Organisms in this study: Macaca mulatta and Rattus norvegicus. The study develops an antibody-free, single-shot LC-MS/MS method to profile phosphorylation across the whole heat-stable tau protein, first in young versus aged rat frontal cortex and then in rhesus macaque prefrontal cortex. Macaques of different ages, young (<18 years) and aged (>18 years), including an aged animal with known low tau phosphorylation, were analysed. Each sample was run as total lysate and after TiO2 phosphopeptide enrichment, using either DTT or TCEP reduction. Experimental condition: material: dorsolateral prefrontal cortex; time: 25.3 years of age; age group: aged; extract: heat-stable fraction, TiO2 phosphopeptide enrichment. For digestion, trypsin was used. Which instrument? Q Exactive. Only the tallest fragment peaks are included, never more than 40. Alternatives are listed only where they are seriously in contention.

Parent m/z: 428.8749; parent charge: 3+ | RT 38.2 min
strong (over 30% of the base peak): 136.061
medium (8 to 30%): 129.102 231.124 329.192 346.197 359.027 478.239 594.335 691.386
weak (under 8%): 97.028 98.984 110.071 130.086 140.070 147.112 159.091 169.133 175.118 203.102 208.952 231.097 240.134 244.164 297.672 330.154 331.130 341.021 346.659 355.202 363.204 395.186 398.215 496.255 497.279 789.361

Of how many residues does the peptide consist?
11 residues.

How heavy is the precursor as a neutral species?
Take the m/z, subtract 1.00728, multiply what remains by 3, and you get 1283.603 Da.

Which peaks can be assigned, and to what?
y1 175.118
y3 329.192
y6 2+ 346.659
y7 789.361
y7 2+ 395.186
b2 231.097
b4 496.255
y4-H3PO4 398.215
y5-H3PO4 497.279
y6-H3PO4 594.335
y6-H3PO4 2+ 297.672
y7-H3PO4 691.386
y7-H3PO4 2+ 346.197
b4-H2O 478.239
a2 203.102
imm(H) 110.071

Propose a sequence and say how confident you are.
TEKHPPVS[+79.9663]PGR, probability 99%

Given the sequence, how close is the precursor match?
Theoretical m/z 428.8747; mass error +0.4 ppm.